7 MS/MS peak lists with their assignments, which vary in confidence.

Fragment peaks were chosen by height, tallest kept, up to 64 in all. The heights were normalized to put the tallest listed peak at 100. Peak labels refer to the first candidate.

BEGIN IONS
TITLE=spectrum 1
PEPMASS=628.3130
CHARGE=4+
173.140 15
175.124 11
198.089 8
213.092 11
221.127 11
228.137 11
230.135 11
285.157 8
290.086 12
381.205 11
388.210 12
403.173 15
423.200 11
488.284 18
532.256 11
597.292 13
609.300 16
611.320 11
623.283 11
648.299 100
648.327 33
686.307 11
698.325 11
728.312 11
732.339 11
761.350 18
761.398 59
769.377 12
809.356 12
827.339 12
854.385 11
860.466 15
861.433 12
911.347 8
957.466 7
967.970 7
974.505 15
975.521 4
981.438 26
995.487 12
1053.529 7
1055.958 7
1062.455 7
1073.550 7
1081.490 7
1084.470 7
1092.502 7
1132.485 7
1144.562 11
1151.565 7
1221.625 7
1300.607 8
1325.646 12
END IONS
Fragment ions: 488.284 y4+, 761.398 y6+, 381.205 y6++, 860.466 y7+, 974.505 y8+, 981.438 b9+, 648.299 b12++, 957.466 y8-NH3+, 597.292 b5-H2O+, 809.356 b7-H2O+, 532.256 b10-NH3++, 285.157 internal GVQ
Putative peptide: EKLEDPDPGVQSAAVNVIC(cam)ELAR (high, 90%)
Calculated monoisotopic mass: 2509.2483 Da; Precursor error: -10.1 ppm; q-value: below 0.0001

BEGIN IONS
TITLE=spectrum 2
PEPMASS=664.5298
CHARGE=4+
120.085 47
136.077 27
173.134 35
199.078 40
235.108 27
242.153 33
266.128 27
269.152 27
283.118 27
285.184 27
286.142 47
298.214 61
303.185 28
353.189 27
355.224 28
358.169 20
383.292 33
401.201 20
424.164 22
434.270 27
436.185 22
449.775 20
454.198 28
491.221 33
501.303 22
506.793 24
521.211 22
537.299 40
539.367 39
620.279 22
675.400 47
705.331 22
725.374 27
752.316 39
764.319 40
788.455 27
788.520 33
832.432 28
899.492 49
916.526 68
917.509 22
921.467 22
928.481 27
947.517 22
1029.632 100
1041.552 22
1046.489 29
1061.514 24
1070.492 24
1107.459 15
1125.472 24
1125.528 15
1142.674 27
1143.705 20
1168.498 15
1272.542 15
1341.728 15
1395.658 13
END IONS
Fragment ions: 491.221 y4+, 764.319 y7+, 1125.472 y10+, 1272.542 y11+, 752.316 y13++, 235.108 b2+, 1107.459 y10-H2O+, 136.077 imm. Y
Putative peptide: YAQDFGLVEEAC(cam)FPYTGTDSPC(cam)K (high, 90%)
Calculated monoisotopic mass: 2654.1305 Da; Precursor error: -15.2 ppm; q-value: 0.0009

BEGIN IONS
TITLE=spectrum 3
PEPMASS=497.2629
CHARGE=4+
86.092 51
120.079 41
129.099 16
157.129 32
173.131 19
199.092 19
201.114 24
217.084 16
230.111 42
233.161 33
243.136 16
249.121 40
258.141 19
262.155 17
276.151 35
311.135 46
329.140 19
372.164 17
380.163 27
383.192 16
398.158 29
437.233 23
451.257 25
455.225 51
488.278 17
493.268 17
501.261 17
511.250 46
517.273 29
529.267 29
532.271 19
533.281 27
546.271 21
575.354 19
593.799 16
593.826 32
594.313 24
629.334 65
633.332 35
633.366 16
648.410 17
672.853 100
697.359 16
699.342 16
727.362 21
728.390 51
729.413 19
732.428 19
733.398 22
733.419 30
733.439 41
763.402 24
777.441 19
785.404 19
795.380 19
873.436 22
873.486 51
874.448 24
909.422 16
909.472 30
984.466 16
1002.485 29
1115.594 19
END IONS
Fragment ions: 276.151 y2+, 437.233 y7++, 1115.594 y9+, 593.826 y10++, 629.334 y11++, 672.853 y12++, 329.140 b3+, 529.267 b5+, 258.141 y2-H2O+, 311.135 b3-H2O+, 511.250 b5-H2O+, 230.111 internal SAA, 727.362 internal PDKKEE
Putative peptide: EAQSLISAAIEPDKKEEK (high, 90%)
Calculated monoisotopic mass: 1985.0317 Da; Precursor error: -4.6 ppm; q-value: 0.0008

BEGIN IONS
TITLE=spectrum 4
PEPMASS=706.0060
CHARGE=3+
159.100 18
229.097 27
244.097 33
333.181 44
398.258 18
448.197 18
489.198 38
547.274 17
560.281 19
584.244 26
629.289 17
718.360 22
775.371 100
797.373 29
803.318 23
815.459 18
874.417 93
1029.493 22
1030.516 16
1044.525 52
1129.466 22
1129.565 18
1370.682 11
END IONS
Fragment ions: 718.360 y6+, 775.371 y7+, 244.097 b2+, 803.318 b7+, 489.198 internal PDEF
Putative peptide: DQAPDEFVGLGLVGGNVDWK (low, 60%); or another sequence or form (low, 40%)

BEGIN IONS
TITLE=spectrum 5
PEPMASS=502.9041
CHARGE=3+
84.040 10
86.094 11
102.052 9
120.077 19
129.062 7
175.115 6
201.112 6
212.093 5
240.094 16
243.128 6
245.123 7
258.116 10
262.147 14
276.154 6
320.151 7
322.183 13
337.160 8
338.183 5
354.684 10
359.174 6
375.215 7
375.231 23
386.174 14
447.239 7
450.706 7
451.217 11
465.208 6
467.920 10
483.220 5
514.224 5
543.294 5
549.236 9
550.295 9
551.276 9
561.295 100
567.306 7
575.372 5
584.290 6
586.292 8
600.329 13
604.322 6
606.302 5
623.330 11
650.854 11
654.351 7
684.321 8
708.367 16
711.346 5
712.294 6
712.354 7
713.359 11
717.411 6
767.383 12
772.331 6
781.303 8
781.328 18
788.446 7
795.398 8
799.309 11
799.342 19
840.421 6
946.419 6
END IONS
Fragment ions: 175.115 y1+, 262.147 y2+, 375.231 y3+, 561.295 y5+, 708.367 y6+, 354.684 y6++, 795.398 y7+, 337.160 b3+, 549.236 b5+, 712.294 b6+, 799.342 b7+, 946.419 b8+, 245.123 y2-NH3+, 543.294 y5-H2O+, 781.328 b7-H2O+, 86.094 imm. L/I, 120.077 imm. F
Putative peptide: AQHPDYSFGELSR (very high, 99%)
Calculated monoisotopic mass: 1505.6899 Da; Precursor error: +0.4 ppm; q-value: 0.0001

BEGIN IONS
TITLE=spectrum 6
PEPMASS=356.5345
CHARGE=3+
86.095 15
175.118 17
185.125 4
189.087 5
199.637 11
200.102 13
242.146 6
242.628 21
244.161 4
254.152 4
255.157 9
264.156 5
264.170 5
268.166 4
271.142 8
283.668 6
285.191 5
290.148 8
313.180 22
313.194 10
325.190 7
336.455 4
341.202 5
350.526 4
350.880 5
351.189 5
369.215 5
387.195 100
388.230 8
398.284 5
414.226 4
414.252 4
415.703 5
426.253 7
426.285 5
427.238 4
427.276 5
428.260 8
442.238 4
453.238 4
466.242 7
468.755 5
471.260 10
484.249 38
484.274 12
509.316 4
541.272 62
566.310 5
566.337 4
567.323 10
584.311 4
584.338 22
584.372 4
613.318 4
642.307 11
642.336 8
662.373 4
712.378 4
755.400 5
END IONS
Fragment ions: 175.118 y1+, 290.148 y2+, 387.195 y3+, 484.249 y4+, 242.628 y4++, 541.272 y5+, 271.142 y5++, 642.307 y6+, 755.400 y7+, 442.238 y8++, 185.125 b2+, 313.180 b3+, 584.338 b6+, 466.242 y4-H2O+, 468.755 y9-H2O++, 509.316 b5-H2O+, 566.337 b6-H2O+, 285.191 a3+, 350.526 prec-H2O+++, 200.102 internal AQ, 86.095 imm. L/I
Putative peptide: IAQITGPPDR (very high, 99%)
Calculated monoisotopic mass: 1066.5771 Da; Precursor error: +4.3 ppm; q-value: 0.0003

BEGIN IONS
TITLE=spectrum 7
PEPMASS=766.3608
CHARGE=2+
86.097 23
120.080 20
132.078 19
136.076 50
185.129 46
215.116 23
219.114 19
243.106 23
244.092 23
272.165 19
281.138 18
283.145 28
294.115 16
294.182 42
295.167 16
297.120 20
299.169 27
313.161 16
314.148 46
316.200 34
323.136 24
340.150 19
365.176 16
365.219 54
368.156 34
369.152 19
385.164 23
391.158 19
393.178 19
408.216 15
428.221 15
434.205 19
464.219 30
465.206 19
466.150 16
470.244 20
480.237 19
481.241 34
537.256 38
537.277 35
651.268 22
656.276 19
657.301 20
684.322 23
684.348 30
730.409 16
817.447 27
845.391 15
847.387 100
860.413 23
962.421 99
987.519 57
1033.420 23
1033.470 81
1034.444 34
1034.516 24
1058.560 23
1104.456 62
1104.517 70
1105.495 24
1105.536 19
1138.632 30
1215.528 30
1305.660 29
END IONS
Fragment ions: 294.182 y2+, 365.219 y3+, 480.237 y4+, 537.277 y5+, 684.348 y6+, 962.421 y8+, 1033.470 y9+, 1104.517 y10+, 185.129 b2+, 299.169 b3+, 684.322 b7+, 847.387 b8+, 1215.528 y11-NH3+, 481.241 b5-NH3+, 1034.444 b10-NH3+, 219.114 internal AF, 244.092 internal GDA, 314.148 internal ANQ, 86.097 imm. L/I, 120.080 imm. F, 136.076 imm. Y
Putative peptide: LANQAADYFGDAFK via the M+1 peak (high, 90%)
Calculated monoisotopic mass: 1529.7151 Da

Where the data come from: The specimen is from Homo sapiens. Digestion was done with trypsin. Source instrument: TripleTOF 5600.